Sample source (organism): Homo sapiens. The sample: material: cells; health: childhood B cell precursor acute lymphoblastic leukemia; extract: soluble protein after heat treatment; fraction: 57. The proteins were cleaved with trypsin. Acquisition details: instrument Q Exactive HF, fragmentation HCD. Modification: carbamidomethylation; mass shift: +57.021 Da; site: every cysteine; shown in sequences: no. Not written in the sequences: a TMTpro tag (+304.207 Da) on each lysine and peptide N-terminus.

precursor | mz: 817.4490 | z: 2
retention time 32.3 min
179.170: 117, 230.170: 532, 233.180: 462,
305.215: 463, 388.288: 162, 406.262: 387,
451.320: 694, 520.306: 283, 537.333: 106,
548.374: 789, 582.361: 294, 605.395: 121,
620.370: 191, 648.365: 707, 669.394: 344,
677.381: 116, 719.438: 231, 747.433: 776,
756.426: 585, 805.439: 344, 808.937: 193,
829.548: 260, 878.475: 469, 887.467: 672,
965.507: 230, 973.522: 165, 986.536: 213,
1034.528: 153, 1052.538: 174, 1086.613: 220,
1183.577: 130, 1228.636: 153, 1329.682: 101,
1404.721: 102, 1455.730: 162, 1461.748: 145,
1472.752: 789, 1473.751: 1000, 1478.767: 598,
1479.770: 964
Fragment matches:
mz,ion
451.320,y1 +K
582.361,y2 +M
669.394,y3 +S
756.426,y4 +S
887.467,y5 +M
986.536,y6 +V
1228.636,y8 +NQ
406.262,b1 +T
520.306,b2 +N
648.365,b3 +Q
747.433,b4 +V
878.475,b5 +M
965.507,b6 +S
1052.538,b7 +S
1183.577,b8 +M
1034.528,b7-H2O
620.370,a3
719.438,a4
808.937,p-NH3(2+)
305.215,cleaved tag
Top candidate: TNQVMSSMK
Probability: 99%
Alternative assignments: n/a
Matched intensity: 50%
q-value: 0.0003
Source protein: RUN and FYVE domain-containing protein 1 (RUFY1, Q96T51)
Protein positions: 491-499
Observed mass: 1632.883 Da
Order not shown by the fragments: none